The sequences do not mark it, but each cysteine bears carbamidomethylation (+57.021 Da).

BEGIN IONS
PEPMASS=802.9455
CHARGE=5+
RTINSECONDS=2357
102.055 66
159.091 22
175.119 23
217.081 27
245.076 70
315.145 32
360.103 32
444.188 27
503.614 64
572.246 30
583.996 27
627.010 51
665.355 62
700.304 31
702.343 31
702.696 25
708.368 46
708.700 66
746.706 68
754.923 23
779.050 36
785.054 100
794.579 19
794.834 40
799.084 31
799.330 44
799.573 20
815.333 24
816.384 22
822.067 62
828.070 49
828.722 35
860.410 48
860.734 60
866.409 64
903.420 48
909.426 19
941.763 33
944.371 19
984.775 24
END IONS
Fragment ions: 175.119 is y1 +R; 754.923 is y13 2+; 503.614 is y13 3+; 583.996 is y15 3+ +QI; 627.010 is y16 3+ +E; 665.355 is y17 3+ +D; 708.368 is y18 3+ +E; 746.706 is y19 3+ +D; 785.054 is y20 3+ +D; 828.070 is y21 3+ +E; 866.409 is y22 3+ +D; 903.420 is y23 3+ +E(-18.01); 941.763 is y24 3+ +D; 984.775 is y25 3+ +E; 315.145 is b2 +WQ; 444.188 is b3 +E; 572.246 is b4 +Q; 700.304 is b5 +Q; 815.333 is b6 +D; 944.371 is b7 +E; 217.081 is int. DE-CO; 245.076 is int. DE; 360.103 is int. DED; 102.055 is imm E; 159.091 is imm W; 708.700 is y18 3+ isotope
Putative peptide: WQEQQDEDEDE(-18.01)DEDDEDEQIPSHPPRRPSHGKR
Est. probability: 10%
Next best: WQEQQDEDE(-18.01)DEDEDDEDEQIPSHPPRRPSHGKR 10%; WQEQQDEDEDEDE(-18.01)DDEDEQIPSHPPRRPSHGKR 10%; WQEQQDEDEDEDEDDE(-18.01)DEQIPSHPPRRPSHGKR 10%
Localization is not certain.

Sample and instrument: Sample conditions: material: tempeh; extract: SDS lysate, S-Trap tryptic peptides. Protein digestion was performed with trypsin. Mass spectrometer Orbitrap Exploris 480, fragmentation HCD.